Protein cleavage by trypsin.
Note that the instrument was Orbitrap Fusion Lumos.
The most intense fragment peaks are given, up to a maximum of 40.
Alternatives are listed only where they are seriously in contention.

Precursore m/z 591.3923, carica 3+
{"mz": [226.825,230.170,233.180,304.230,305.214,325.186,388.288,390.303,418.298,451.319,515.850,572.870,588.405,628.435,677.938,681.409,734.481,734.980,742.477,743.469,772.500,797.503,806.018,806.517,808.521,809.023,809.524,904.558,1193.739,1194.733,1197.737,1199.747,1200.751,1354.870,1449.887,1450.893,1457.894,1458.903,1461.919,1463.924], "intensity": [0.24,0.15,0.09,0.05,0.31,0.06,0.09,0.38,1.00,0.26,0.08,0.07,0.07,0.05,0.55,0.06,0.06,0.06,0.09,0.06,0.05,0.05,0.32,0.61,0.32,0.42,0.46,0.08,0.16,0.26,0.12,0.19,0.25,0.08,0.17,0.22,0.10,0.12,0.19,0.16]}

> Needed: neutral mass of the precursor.
Multiplying (m/z − 1.00728) by 3 gives a neutral mass of 1771.155 Da.

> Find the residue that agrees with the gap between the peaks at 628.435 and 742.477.
The gap equals 114.042 and corresponds to asparagine (N), which has a residue mass of 114.043.

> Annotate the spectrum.
y1 +K(+304.21) = 451.32; y3++ +FK(+304.21) = 515.85; y4++ +N = 572.87; y6 +PL = 1354.87; y6++ = 677.94; b1 +(+304.21)-L = 418.30; b3 +PL = 628.44; b4 +N = 742.48; a1 = 390.30; internal-PLN = 325.19; internal-PLNFK(+304.21) = 904.56; whole tag = 305.21

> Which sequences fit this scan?
(+304.21)-LPLNFK(+304.21)K(+304.21) 95%

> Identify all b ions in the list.
b1, b3 and b4.

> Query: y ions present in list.
y1, y3, y4 and y6.